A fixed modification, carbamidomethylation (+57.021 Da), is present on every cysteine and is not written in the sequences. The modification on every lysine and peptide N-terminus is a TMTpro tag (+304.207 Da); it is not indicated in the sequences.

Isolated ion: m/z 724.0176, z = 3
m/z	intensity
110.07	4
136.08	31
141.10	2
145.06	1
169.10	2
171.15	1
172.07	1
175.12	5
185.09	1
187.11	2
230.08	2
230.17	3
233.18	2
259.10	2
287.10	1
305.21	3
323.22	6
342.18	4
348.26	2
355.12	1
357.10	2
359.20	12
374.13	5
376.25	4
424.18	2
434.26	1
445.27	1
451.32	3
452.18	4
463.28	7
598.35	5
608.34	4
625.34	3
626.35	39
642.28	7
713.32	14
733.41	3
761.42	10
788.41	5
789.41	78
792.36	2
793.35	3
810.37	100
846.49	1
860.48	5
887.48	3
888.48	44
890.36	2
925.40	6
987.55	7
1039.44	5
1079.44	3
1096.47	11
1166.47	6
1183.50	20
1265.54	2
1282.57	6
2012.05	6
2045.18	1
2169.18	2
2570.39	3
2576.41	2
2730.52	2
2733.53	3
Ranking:
  ASYYVVSGNDPAN[-17.0265]GEPSR - 70%
Measured neutral mass: 2169.031 Da
Annotation: y8 at 810.37, b4 at 789.41, b5 at 888.48, b3 at 626.35, Y immonium at 136.08, y12 at 1183.50, y7 at 713.32, y3 at 359.20, y11 at 1096.47, a4 at 761.42, b6 at 987.55, y6 at 642.28, b2 at 463.28, y9 at 925.40, y12-NH3 at 1166.47, y13 at 1282.57, a5 at 860.48, y10 at 1039.44, y1 at 175.12, internal SGND at 374.13, a3 at 598.35, b1 at 376.25, y3-NH3 at 342.18, b3-H2O at 608.34, internal PAN[-17.0265]GE at 452.18, y8-NH3 at 793.35, tag ion at 305.21, y11-NH3 at 1079.44, y13-NH3 at 1265.54, a1 at 348.26, internal SGN at 259.10, internal VS at 187.11, y8-H2O at 792.36, internal PA-CO at 141.10, internal ND at 230.08, internal PA at 169.10, internal SG at 145.06, internal PS at 185.09, internal GND at 287.10, b2-H2O at 445.27, internal GN at 172.07

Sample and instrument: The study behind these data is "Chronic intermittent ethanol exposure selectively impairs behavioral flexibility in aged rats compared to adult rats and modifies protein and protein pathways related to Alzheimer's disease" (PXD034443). Organism(s): Rattus norvegicus. Sample details: material: hippocampus; time: aged (70 weeks old at start); tmt mix: ethanol gavage and water gavage rats; fraction: 20. The digesting enzyme was trypsin. Mass spectrometer: Q Exactive HF.